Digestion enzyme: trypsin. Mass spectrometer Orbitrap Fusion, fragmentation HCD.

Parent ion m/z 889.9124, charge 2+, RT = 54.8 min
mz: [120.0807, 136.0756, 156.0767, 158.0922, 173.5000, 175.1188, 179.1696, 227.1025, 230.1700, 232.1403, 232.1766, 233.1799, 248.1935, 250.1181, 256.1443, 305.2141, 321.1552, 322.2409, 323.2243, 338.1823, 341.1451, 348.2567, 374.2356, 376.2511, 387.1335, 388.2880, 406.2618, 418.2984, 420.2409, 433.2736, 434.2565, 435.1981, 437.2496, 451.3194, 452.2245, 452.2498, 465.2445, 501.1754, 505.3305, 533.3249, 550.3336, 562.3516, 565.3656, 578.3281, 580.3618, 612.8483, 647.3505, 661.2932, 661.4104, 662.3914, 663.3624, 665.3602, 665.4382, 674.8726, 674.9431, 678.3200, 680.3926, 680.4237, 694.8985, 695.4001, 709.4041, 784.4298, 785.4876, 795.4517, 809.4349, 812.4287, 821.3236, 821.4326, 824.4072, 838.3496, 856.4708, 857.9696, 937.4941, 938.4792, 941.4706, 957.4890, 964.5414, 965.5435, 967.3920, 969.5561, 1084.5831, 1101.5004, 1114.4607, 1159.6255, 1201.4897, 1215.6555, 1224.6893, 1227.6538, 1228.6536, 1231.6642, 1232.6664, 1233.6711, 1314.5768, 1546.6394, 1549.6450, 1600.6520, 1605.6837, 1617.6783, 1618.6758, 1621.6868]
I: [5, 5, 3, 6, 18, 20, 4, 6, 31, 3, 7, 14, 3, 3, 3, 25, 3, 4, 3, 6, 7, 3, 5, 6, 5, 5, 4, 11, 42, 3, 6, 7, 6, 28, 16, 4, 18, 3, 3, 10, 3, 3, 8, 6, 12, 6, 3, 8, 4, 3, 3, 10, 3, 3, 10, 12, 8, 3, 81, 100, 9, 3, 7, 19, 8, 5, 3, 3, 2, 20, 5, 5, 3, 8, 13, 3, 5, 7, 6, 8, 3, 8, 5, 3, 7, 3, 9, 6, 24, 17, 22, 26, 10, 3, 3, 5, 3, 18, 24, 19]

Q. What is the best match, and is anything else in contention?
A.
1. [TMTpro]-C[Carbamidomethyl]LSFEC[Carbamidomethyl]PENYR, 0.99

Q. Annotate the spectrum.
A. 305.21 intact tag, 838.35 y6, 175.12 y1, 465.24 b1, 452.22 y3, 941.47 b5, 678.32 y5, 1314.58 y10, 665.36 b3, 1101.50 b6, 661.29 y5-NH3, 341.15 internal-PEN, 1201.49 y9, 435.20 y3-NH3, 338.18 y2, 578.33 b2, 437.25 a1, 158.09 y1-NH3, 967.39 y7, 1114.46 y8, 812.43 b4, 136.08 imm(Y), 387.13 internal-EC[Carbamidomethyl]P, 120.08 imm(F), 784.43 a4, 501.18 internal-C[Carbamidomethyl]PEN, 321.16 y2-NH3, 647.35 b3-H2O, 821.32 y6-NH3, 550.33 a2

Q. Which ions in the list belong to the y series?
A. y1, y2, y3, y5, y6, y7, y8, y9 and y10.